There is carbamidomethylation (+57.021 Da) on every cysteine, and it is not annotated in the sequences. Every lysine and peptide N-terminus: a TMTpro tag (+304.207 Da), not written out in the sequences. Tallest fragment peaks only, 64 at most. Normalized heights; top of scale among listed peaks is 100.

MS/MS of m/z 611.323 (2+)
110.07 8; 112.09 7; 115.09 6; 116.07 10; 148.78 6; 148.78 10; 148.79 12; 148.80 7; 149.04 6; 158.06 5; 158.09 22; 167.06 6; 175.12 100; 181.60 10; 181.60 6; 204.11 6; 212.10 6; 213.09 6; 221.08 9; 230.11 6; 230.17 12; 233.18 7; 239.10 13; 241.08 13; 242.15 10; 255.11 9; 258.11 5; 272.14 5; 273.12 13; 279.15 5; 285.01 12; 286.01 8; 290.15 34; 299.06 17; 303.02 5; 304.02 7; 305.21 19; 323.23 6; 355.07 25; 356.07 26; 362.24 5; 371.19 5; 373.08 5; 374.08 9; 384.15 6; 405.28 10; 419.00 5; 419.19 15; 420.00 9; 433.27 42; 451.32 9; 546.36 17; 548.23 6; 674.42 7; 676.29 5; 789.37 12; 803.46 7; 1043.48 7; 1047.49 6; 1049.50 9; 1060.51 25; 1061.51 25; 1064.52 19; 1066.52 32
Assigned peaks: y1 +R = 175.12; y2 +D = 290.15; y3 +E = 419.19; y4 +E = 548.23; y5 +Q = 676.29; y6 +L = 789.37; b1 +Q = 433.27; b2 +L = 546.36; b3 +Q = 674.42; b4 +E = 803.46; y1-17 = 158.09; y2-18 = 272.14; y2-17 = 273.12; a1 = 405.28; internal LQE = 371.19; imm. R-17 = 112.09; whole tag = 305.21
First choice: QLQEEDR
Conf.: 0.99
Monoisotopic mass: 1220.6322 Da
Share of listed intensity explained: 41%
Cleavages seen: 6 of 6
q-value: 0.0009
Protein match: Calcium uniporter protein, mitochondrial (Mcu, Q3UMR5)
Order not shown by the fragments: none

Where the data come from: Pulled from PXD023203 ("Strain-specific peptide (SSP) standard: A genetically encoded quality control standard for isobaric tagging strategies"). Taxon: Mus musculus. The digest was prepared with trypsin. Spectra were acquired by HCD fragmentation; the instrument was Orbitrap Eclipse.